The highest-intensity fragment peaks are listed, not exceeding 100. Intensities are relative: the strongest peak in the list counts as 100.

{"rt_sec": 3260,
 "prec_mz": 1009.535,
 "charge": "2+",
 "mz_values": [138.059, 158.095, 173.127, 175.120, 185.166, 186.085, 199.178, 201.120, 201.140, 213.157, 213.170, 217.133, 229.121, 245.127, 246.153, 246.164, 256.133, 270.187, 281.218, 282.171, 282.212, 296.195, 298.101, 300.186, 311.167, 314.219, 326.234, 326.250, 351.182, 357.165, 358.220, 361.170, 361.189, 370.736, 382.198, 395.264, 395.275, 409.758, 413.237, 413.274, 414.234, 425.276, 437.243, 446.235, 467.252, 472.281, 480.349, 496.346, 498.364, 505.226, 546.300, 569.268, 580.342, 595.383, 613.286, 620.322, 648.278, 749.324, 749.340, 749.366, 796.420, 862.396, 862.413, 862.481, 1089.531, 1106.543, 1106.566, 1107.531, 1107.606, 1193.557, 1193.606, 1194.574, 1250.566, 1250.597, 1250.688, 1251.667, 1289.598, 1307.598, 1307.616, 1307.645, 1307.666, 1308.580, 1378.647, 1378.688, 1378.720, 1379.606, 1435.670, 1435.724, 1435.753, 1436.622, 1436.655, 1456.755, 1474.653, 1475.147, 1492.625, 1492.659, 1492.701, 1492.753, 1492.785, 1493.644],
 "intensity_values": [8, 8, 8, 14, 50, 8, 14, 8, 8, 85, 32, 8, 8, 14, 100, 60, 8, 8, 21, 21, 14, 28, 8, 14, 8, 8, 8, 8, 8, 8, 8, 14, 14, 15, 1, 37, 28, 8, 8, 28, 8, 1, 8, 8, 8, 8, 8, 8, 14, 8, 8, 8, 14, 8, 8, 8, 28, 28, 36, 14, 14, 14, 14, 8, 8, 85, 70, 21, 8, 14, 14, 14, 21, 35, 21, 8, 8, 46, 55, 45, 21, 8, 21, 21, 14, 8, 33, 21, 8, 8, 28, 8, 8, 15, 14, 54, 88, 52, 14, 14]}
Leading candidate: VLLSLGGAGGSPFLTSAEDAR (very strong, 99%)
PTMs: none
Elemental formula: C88H144N24O30
Matched intensity: 44%
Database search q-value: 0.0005
Order taken from the database: V1-L2, P12-F13, S16-E18
Peak assignments: 246.153 = y2, 1492.701 = y16, 1106.543 = y10, 213.157 = b2, 1307.616 = y13, 185.166 = a2, 395.264 = b4-H2O, 749.340 = y7, 1250.597 = y12, 1435.670 = y15, 413.274 = b4, 648.278 = y6, 1107.531 = y10 M+1, 1378.647 = y14, 175.120 = y1, 245.127 = internal PF, 361.189 = y3, 862.413 = y8, 1193.557 = y11, 1194.574 = y11 M+1, 158.095 = y1-NH3, 173.127 = internal LS-CO, 186.085 = internal GGA, 201.120 = internal LS, 217.133 = internal PF-CO, 229.121 = y2-NH3, 326.250 = b3, 1089.531 = y10-NH3, 1251.667 = b14-H2O, 1289.598 = y13-H2O, 1474.653 = y16-H2O

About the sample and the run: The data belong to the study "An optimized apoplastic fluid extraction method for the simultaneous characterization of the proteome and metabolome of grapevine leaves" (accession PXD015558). Sample species: Vitis vinifera. Conditions of this sample: material: leaf apoplastic fluid; extract: apoplastic proteins, methanol/ammonium acetate precipitated, in-gel trypsin digest. Digest: trypsin. The experiment used TripleTOF 6600 as its mass spectrometer.